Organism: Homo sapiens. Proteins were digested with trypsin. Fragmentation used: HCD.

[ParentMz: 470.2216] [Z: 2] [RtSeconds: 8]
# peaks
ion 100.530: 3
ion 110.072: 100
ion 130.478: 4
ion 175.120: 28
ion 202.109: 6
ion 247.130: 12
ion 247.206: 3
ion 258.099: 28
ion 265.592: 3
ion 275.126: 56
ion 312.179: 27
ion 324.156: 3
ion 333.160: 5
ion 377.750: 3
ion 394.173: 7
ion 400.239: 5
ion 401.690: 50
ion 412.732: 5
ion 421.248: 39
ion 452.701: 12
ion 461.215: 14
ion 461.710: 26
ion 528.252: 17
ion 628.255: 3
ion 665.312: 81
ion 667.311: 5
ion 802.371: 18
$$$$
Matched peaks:
175.120  y1 +R
312.179  y2 +H
528.252  y4 +SE
665.312  y5 +H
333.160  y5++
802.371  y6 +H
401.690  y6++
275.126  b2 +HH
628.255  b5 +HSE
324.156  y5-H2O++
394.173  b3-H2O
247.130  a2
461.215  p-H2O++
461.710  p-NH3++
110.072  imm. H
Putative peptide: HHHSEHR (confident)
Precursor mass error: +7.1 ppm
Share of listed intensity explained: 79%
Backbone bonds with an ion: 5 of 6
From protein: V-type immunoglobulin domain-containing suppressor of T-cell activation (VSIR, Q9H7M9)
Observed mass: 938.429 Da